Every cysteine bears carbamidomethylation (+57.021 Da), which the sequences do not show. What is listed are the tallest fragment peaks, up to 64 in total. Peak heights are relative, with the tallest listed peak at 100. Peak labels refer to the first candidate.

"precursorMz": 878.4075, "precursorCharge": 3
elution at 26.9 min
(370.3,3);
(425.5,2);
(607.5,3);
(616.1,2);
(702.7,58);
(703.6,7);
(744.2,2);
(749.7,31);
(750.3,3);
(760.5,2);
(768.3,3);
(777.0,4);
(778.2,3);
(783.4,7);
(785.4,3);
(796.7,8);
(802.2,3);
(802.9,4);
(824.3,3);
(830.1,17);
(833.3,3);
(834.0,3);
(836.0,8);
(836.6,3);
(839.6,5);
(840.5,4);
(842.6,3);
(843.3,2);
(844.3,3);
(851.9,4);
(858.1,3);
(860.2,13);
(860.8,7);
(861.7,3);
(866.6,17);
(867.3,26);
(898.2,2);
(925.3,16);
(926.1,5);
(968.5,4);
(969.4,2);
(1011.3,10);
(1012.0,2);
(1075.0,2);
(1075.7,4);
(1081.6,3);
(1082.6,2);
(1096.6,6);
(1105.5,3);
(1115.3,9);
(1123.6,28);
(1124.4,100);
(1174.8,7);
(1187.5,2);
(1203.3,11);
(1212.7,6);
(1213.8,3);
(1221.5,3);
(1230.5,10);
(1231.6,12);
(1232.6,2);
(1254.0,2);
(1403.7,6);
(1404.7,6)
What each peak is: 839.6: y7 | 968.5: y8 +E | 1081.6: y9 +L | 1403.7: y12 +PPQ | 702.7: y12²⁺ | 925.3: y15²⁺ +CRD(me) | 1011.3: y17²⁺ +GD | 1075.0: y18²⁺ +Q | 1123.6: y19²⁺ +P | 749.7: y19³⁺ | 785.4: b9 | 1230.5: b12 +CRD(me) | 833.3: b16²⁺ | 898.2: b17²⁺ +E | 1115.3: y19-NH3²⁺ | 830.1: y22-H2O³⁺ or y22-NH3³⁺ | 836.0: y22³⁺ or y14-H2O²⁺ | 840.5: y7 M+1 | 969.4: y8 M+1 | 1082.6: y9 M+1 | 1404.7: y12 M+1
Interpretation: GATGTPQGDCRD(me)PPQLENSNVYSR
P(correct): 30%
Next best: GATGTPQGDCR(me)DPPQLENSNVYSR (10%)
Too few site-determining ions to place the modification firmly.
Observed mass: 2632.201 Da

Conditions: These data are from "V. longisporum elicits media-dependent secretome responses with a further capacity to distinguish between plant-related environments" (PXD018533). Sample from Verticillium longisporum. Sample conditions: strain: Vl43; material: culture supernatant (exoproteome); medium: simulated xylem medium; time: 4 days in test medium after 4 days pre-culture. Digestion was done with trypsin. How were the spectra acquired? On LTQ Orbitrap Velos, using CID. MS2 resolution: low (0.5 m/z tolerance).